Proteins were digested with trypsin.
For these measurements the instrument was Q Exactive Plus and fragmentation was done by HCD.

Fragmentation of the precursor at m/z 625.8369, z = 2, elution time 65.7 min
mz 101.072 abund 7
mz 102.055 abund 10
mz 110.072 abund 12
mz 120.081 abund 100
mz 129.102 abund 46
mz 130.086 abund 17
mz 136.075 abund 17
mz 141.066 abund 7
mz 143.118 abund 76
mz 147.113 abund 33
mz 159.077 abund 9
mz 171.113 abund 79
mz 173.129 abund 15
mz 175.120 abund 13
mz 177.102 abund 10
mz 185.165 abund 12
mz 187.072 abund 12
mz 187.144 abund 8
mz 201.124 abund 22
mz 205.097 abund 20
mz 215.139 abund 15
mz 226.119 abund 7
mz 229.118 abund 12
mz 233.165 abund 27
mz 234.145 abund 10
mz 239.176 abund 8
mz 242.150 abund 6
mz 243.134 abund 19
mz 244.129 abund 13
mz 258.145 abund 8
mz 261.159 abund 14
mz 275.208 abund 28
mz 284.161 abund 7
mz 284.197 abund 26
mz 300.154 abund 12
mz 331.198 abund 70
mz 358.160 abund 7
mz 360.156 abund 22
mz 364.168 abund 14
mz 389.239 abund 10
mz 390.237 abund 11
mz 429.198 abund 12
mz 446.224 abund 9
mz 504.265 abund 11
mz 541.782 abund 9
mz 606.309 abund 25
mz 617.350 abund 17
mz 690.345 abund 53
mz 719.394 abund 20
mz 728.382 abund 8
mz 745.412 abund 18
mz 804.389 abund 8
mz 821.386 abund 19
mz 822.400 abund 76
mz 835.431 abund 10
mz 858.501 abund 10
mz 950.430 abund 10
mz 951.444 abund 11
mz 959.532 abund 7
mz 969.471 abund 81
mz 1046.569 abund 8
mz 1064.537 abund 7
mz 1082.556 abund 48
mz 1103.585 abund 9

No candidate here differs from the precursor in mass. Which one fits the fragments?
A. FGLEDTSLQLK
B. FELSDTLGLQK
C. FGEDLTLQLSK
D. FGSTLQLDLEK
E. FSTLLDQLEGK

It's D: FGSTLQLDLEK.

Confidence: confident, 99%
Fragment matches:
101.072	immonium Q
102.055	immonium E
120.081	immonium F
129.102	y1-H2O
130.086	y1-NH3
147.113	y1
177.102	a2
205.097	b2
258.145	y2-H2O
358.160	int. DLE
389.239	y3
504.265	y4
617.350	y5
728.382	y6-NH3
745.412	y6
858.501	y7
959.532	y8
1046.569	y9
1103.585	y10
Probable second peptide in the scan: ADIEMPFDPSK, charge 2, m/z 625.29; its peaks: b2 187.072, y2 234.145, b3 300.154, y3 331.198, b4 429.198, y4 446.224, y6 690.345, y7 821.386, y8 950.430